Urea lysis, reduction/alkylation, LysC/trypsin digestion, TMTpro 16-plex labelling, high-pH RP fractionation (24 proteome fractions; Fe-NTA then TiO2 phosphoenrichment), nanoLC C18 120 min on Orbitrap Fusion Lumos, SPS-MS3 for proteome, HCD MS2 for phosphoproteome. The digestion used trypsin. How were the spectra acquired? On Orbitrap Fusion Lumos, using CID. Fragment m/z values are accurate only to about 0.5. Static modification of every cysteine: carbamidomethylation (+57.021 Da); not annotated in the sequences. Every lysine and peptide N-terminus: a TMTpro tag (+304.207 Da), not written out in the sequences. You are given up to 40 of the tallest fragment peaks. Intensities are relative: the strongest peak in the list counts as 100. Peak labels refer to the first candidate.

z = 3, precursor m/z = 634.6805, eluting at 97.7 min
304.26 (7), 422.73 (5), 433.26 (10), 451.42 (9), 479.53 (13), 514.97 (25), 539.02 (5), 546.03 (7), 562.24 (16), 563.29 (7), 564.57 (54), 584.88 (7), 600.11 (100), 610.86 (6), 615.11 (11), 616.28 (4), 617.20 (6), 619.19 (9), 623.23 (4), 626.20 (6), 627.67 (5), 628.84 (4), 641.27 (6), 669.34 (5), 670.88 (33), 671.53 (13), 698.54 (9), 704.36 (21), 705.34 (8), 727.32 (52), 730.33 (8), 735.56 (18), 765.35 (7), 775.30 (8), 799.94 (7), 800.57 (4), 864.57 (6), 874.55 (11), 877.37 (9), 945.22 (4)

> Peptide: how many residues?
Residues: 17.

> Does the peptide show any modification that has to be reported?
No, none.

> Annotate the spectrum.
304.26 y2, 433.26 y3, 562.24 y4, 704.36 y6, 775.30 y7, 874.55 y8, 479.53 b8^2+, 514.97 b9^2+, 564.57 b10^2+, 600.11 b11^2+, 670.88 b13^2+, 735.56 b14^2+, 799.94 b15^2+, 864.57 b16^2+, 698.54 y15-H2O^2+, 563.29 y4 M+1, 705.34 y6 M+1

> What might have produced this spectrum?
* PSAAAAAIAVAAAEEER - 99%

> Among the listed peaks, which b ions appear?
b8, b9, b10, b11, b13, b14, b15 and b16.

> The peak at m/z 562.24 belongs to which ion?
Identity of m/z 562.24: y4 - the last 4 residues (EEER), charge 1+.

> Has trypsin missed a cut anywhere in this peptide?
No, none.